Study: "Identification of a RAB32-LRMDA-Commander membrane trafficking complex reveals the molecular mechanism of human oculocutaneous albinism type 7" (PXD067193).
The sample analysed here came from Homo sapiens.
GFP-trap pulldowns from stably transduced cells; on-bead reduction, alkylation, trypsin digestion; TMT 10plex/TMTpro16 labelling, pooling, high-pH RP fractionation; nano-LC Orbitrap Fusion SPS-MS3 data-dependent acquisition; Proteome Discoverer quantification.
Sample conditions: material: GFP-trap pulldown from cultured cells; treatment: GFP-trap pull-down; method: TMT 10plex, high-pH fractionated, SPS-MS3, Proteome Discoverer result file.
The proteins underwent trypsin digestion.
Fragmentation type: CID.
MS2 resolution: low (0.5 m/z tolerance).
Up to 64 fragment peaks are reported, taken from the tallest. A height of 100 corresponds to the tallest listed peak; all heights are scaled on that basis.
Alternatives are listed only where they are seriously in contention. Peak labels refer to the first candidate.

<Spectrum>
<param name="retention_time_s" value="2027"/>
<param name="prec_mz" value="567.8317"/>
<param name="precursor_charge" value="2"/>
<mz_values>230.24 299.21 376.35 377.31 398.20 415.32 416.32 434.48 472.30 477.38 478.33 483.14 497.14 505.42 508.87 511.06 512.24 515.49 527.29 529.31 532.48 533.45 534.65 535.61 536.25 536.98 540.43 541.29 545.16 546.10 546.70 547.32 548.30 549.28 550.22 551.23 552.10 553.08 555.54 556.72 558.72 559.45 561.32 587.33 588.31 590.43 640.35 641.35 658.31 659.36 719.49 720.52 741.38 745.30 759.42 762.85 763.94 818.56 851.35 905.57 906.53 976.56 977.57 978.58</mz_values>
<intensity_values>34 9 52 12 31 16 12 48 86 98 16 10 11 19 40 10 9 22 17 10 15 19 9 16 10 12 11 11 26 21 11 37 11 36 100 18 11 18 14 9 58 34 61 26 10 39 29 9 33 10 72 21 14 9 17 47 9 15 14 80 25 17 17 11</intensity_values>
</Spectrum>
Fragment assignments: 230.24 b2 | 299.21 b3-H2O | 376.35 y1 | 377.31 y1+i | 398.20 b4-H2O | 477.38 y2 | 478.33 y2+i | 527.29 b5-H2O | 558.72 precursor-H2O²⁺ | 590.43 y3 | 640.35 b6-H2O | 658.31 b6 | 659.36 b6+i | 719.49 y4 | 720.52 y4+i | 741.38 b7-H2O | 759.42 b7 | 818.56 y5 | 905.57 y6 | 906.53 y6+i
Best candidate: TQSVEITK[+229.1629] - near certain
PTMs: a TMT 6/10/11-plex tag on K8; Formula: C46[13C]4H88N11[15N]O17; Intensity explained: 41%; Cleavages seen: 6 of 7; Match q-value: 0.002; From protein: CD2-associated protein (CD2AP, Q9Y5K6); Taxon: Homo sapiens